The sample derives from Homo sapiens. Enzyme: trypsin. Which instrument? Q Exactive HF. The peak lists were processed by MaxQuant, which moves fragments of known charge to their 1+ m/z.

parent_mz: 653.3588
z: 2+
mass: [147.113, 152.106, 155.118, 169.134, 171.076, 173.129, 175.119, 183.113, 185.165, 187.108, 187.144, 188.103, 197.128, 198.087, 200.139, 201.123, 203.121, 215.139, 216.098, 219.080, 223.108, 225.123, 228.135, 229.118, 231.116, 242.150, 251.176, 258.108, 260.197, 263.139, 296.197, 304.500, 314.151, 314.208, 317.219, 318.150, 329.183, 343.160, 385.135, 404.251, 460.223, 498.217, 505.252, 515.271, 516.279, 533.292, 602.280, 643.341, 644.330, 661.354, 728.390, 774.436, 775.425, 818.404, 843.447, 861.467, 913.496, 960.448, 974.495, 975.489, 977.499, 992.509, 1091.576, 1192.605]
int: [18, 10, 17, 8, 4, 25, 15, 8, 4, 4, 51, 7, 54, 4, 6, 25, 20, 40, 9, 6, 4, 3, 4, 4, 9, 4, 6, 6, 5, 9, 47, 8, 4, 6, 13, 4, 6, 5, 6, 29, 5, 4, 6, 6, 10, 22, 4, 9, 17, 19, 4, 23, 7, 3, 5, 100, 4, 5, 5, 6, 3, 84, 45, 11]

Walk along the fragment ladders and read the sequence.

The precursor, m/z 653.3588 with charge state 2+, has neutral mass 1304.703 Da.

Series: y; read from: C-terminus; start: water plus a proton (19.018):
y1 147.113: +128.095 = K
y2 260.197: +113.084 = L/I
y3 317.219: +57.022 = G
y4 404.251: +87.032 = S
y5 533.292: +129.041 = E
y6 661.354: +128.062 = Q
y7 774.436: +113.082 = L/I
y8 861.467: +87.031 = S
y9 992.509: +131.042 = M
y10 1091.576: +99.067 = V
Step from the last y ion to MH+: 214.13 = perhaps L/I + T (order unknown)

b series, N-terminal end first, starting from the mass of a proton (1.007):
b2 215.139: +214.132 = perhaps L/I + T (order unknown)
b3 314.208: +99.069 = V

These singly charged ions give only part of the sequence: [214.132 Da]VMSLQESGLK. L stands for leucine or isoleucine, which have the same mass.

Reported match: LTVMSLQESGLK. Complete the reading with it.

214.132 = LT (calculated 214.132)
The peptide's calculated mass is 1304.701 Da.

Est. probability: 99%
Fragment assignments:
y1	147.113
y2	260.197
y3	317.219
y4	404.251
y5	533.292
y6	661.354
y7	774.436
y8	861.467
y9	992.509
y10	1091.576
b2	215.139
b3	314.208
y6-H2O	643.341
y6-NH3	644.330
y9-H2O	974.495
y9-NH3	975.489
b2-H2O	197.128
b3-H2O	296.197
a2	187.144
internal-TV-CO	173.129
internal-TV-H2O	183.113
internal-TV	201.123
internal-VM-CO	203.121
internal-MS	219.080
internal-VM	231.116
internal-LQ	242.150
internal-QE	258.108
internal-VMS	318.150
internal-SLQ	329.183
internal-MSLQ	460.223